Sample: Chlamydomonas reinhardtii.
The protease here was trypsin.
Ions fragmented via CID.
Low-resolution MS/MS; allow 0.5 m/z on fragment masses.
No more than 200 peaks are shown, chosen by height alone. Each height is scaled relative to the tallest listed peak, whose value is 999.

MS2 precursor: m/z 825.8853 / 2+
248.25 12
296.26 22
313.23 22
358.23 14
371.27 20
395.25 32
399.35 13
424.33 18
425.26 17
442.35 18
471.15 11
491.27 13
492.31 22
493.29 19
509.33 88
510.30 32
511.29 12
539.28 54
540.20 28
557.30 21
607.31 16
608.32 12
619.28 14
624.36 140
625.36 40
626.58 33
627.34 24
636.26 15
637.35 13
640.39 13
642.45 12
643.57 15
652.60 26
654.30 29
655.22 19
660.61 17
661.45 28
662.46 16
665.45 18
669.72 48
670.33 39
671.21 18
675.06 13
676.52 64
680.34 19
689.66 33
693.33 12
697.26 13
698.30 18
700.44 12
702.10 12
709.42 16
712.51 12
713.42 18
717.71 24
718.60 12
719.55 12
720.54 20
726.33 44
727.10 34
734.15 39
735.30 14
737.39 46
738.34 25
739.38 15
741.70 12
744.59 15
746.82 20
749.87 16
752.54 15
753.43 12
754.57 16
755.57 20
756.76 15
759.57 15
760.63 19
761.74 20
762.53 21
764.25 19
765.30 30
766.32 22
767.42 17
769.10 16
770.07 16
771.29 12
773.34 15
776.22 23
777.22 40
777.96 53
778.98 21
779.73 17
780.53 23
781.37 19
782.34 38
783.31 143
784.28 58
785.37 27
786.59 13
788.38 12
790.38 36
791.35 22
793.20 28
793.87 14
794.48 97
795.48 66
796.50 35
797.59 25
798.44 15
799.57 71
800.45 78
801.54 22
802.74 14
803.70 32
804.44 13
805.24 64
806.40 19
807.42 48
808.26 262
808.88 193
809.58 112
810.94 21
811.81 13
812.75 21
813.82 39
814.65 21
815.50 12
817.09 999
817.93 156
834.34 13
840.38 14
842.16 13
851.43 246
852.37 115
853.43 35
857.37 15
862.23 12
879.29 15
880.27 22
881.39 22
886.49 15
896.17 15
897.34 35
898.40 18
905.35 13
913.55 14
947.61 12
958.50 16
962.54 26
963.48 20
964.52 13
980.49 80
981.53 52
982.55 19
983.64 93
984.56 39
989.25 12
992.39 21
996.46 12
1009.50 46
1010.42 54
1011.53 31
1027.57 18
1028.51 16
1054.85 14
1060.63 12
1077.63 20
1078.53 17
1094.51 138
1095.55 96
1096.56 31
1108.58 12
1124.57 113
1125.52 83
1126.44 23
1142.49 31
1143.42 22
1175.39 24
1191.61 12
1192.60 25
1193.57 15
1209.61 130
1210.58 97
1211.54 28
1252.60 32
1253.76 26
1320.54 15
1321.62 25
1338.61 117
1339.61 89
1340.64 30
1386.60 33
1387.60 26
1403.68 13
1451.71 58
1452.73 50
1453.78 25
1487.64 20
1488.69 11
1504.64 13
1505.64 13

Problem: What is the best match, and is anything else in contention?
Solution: QAIEDNEGGLDNFTK
Match confidence: very high, 99%
Other possibilities: nothing close

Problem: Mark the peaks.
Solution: 817.09 p-H2O++, 851.43 y8+, 783.31 b7-NH3+, 624.36 y5+, 1094.51 y10+, 1209.61 y11+, 1338.61 y12+, 852.37 y8+ isotope, 1124.57 b11-H2O+, 1210.58 y11+ isotope, 794.48 y7+, 1095.55 y10+ isotope, 1339.61 y12+ isotope, 509.33 y4+, 980.49 y9+, 800.45 b7+, 784.28 b7-NH3+ isotope, 1451.71 y13+, 1010.42 b10-NH3+, 539.28 b5-H2O+, 981.53 y9+ isotope, 1452.73 y13+ isotope, 737.39 y6+, 1009.50 b10-H2O+, 625.36 y5+ isotope, 782.34 b7-H2O+, 897.34 b9-NH3+, 1386.60 b13-NH3+, 510.30 y4+ isotope, 395.25 y3+, 1142.49 b11+, 1011.53 b10-NH3+ isotope, 654.30 b6-NH3+, 962.54 y9-H2O+, 1387.60 b13-NH3+ isotope, 738.34 y6+ isotope, 1321.62 y12-NH3+, 1192.60 y11-NH3+, 296.26 b3-NH3+, 1143.42 b11+ isotope, 313.23 b3+, 492.31 y4-NH3+, 801.54 b7+ isotope, 557.30 b5+, 1077.63 y10-NH3+, 1487.64 b14-NH3+, 898.40 b9-NH3+ isotope, 1078.53 y10-NH3+ isotope, 1193.57 y11-NH3+ isotope, 1488.69 b14-NH3+ isotope

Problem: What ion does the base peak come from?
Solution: m/z: 817.09 | Ion: p-H2O++ | Description: the whole peptide after loss of water